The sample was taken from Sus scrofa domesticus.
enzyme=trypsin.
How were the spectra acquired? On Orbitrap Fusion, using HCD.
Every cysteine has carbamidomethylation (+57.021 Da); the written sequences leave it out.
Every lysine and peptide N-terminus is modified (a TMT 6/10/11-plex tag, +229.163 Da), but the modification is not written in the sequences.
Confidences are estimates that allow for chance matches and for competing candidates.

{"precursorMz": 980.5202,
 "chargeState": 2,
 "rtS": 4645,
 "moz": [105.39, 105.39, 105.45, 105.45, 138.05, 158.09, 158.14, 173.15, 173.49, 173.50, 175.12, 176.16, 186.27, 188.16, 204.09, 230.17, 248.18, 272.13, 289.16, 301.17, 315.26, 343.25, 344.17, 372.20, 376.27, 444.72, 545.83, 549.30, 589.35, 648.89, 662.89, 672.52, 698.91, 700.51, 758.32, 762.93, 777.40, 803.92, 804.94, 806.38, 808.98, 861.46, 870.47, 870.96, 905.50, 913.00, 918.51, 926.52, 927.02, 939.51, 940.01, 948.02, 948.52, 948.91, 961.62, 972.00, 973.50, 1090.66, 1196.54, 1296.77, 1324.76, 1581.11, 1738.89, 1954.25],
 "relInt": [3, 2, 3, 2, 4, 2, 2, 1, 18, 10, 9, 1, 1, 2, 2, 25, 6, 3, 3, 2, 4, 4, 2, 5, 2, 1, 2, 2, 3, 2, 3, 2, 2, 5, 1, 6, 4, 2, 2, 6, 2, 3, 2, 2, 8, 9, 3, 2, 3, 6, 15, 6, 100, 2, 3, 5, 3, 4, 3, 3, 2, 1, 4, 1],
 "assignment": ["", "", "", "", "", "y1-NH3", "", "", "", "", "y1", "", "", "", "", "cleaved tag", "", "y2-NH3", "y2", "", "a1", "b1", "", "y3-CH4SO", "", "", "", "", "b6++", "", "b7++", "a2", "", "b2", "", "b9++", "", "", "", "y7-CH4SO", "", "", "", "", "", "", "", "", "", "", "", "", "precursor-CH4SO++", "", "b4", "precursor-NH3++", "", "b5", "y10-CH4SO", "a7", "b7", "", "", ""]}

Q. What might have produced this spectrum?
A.
1. LKFNESFAEM(+15.99)NR | confident, 99%

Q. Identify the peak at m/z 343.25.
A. m/z 343.25 is labelled b1, which refers to the first residue (L), charge 1+.

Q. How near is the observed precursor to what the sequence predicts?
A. Theoretical m/z = 980.5218, thus error = -1.6 ppm.

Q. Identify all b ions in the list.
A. b1, b2, b4, b5, b6, b7 and b9.

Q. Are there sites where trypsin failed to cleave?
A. Count: 1. Location: after K2.